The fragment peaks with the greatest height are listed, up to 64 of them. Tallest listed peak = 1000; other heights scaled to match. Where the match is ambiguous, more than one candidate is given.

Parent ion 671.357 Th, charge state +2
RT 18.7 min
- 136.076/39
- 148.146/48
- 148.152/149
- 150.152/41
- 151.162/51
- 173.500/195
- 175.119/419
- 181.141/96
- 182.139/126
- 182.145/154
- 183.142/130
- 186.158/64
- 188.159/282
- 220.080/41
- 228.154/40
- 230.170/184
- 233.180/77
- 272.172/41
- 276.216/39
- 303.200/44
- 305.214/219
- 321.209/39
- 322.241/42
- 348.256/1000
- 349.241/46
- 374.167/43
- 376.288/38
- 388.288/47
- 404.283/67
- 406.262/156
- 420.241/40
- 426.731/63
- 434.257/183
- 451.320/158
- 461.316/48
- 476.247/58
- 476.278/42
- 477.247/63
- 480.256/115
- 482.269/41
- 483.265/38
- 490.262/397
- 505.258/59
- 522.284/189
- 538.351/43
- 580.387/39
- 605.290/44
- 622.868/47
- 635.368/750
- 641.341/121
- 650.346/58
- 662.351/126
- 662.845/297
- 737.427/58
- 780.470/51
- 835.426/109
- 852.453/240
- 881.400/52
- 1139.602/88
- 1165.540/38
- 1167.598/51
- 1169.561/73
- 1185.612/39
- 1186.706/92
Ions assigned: 175.12 is y(1) | 490.26 is y(4) | 605.29 is y(5) | 881.40 is y(7) | 461.32 is b(1) | 737.43 is b(3) | 852.45 is b(4) | 426.73 is b(4)^2 | 1167.60 is b(7) | 374.17 is y(3)-NH3 | 835.43 is b(4)-NH3 | 580.39 is a(2) | 1139.60 is a(7) | 662.35 is precursor-H2O^2 | 662.85 is precursor-NH3^2 | 305.21 is cleaved tag
Assignment: (tmtpro)-RFEDVSER
ID confidence: highly likely, 85%
Elemental formula: C51[13C]7H93N15[15N]2O19
Calculated mass: 1340.7009 Da
Protein: Glutathione synthetase (Gss, P46413)
Neutral mass: 1340.699 Da
Order taken from the database: F2-E3, V5-E7

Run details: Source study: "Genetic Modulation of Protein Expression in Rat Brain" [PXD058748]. The analysed material came from Rattus norvegicus. Conditions of this sample: material: whole brain. enzyme=trypsin. Setup: Orbitrap Fusion, HCD.